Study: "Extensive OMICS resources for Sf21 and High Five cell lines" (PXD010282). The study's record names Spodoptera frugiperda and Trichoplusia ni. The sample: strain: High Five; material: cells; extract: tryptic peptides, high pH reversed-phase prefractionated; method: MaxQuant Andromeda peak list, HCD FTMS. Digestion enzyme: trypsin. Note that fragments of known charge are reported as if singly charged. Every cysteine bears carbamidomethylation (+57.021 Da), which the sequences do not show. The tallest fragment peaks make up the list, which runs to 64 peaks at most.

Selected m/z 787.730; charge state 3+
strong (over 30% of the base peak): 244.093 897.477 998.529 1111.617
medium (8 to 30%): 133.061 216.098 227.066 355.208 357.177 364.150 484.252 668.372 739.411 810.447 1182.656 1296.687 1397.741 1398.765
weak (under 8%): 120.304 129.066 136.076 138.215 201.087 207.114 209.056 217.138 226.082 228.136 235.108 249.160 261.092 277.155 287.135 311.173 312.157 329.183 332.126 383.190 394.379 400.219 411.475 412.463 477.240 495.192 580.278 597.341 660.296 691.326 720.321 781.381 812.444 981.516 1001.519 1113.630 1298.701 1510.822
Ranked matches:
  DQIYAEMLTNALTSAAAIEHAK: 99%
Calculated mass: 2360.1682 Da
Backbone bonds with an ion: 16 of 21
Protein match: DNA polymerase epsilon catalytic subunit (LOC113505019, A0A7E5WSR5)
Residues: 190-211
Taxon: Trichoplusia ni
Order taken from the database: D1-Q2, Y4-E6, H20-K22
Matched peaks: 136.076 Imm-Y | 201.087 internal AE | 207.114 internal YA-CO | 216.098 a2 | 226.082 b2-H2O | 227.066 b2-NH3 | 235.108 internal YA | 244.093 b2 | 249.160 internal IY-CO | 261.092 internal EM | 277.155 internal IY | 287.135 internal TNA | 329.183 a3 | 332.126 internal AEM | 355.208 y3 | 357.177 b3 | 364.150 internal YAE | 400.219 internal LTNA | 484.252 y4 | 495.192 internal YAEM | 597.341 y5 | 668.372 y6 | 720.321 b6 | 739.411 y7 | 810.447 y8 | 897.477 y9 | 998.529 y10 | 1111.617 y11 | 1182.656 y12 | 1296.687 y13 | 1397.741 y14 | 1510.822 y15